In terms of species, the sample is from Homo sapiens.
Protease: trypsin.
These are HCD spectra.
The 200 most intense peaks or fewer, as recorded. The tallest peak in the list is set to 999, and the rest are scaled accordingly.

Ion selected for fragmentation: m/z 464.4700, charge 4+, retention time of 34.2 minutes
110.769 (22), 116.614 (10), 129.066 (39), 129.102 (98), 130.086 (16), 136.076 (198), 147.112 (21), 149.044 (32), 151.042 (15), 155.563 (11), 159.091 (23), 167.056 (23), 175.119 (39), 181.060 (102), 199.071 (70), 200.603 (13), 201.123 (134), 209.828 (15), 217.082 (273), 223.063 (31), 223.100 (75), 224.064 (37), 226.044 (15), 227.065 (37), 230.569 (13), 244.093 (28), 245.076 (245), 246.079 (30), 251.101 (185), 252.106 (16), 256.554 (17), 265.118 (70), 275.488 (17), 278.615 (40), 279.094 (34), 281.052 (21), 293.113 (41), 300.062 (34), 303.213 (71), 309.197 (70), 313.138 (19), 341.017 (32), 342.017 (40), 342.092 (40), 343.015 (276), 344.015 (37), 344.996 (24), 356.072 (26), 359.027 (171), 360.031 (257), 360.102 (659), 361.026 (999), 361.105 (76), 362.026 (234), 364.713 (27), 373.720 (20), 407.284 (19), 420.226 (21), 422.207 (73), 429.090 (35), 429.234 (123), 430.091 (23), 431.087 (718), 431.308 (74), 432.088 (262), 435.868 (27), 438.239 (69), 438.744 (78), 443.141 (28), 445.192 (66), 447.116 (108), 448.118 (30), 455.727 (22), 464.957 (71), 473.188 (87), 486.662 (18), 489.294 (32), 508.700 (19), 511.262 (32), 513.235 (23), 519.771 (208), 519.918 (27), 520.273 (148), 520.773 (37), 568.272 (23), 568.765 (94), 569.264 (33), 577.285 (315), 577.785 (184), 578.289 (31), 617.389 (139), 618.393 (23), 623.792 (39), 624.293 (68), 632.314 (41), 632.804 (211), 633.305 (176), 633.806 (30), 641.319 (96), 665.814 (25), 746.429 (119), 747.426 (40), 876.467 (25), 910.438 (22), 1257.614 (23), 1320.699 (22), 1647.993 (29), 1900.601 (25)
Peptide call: DEDLTQDYEEWKRK (90%)
Mods: none
Elemental formula: C80H119N21O30
Error: +4.2 ppm
Observed mass: 1853.851 Da
Residues whose order the peaks leave open: D1-E2
Annotated peaks: 129.102 [y_1-H2O] | 130.086 [y_1-NH3] | 136.076 [imm(Y)] | 147.112 [y_1] | 159.091 [imm(W)] | 217.082 [a_2] | 227.065 [b_2-H2O] | 244.093 [int. QD] | 245.076 [b_2] | 246.079 [b_2 13C] | 251.101 [int. DY-CO] | 252.106 [int. DY-CO 13C] | 265.118 [int. YE-CO] | 279.094 [int. DY] | 293.113 [int. YE] | 303.213 [y_2] | 309.197 [y_4 2+] | 342.092 [b_3-H2O] | 360.102 [b_3] | 361.105 [b_3 13C] | 364.713 [y_5-H2O 2+] | 373.720 [y_5 2+] | 429.234 [y_6-H2O 2+] | 431.308 [y_3] | 438.239 [y_6 2+] | 438.744 [y_6 2+ 13C] | 445.192 [a_4] | 473.188 [b_4] | 511.262 [y_7-NH3 2+] | 519.771 [y_7 2+] | 520.273 [y_7 2+ 13C] | 520.773 [y_7 2+ 13C2] | 568.765 [y_8-NH3 2+] | 569.264 [y_8-NH3 2+ 13C] | 577.285 [y_8 2+] | 577.785 [y_8 2+ 13C] | 578.289 [y_8 2+ 13C2] | 617.389 [y_4] | 618.393 [y_4 13C] | 632.314 [y_9-H2O 2+] | 632.804 [y_9-NH3 2+] | 633.305 [y_9-NH3 2+ 13C] | 633.806 [y_9-NH3 2+ 13C2] | 641.319 [y_9 2+] | 746.429 [y_5] | 747.426 [y_5 13C]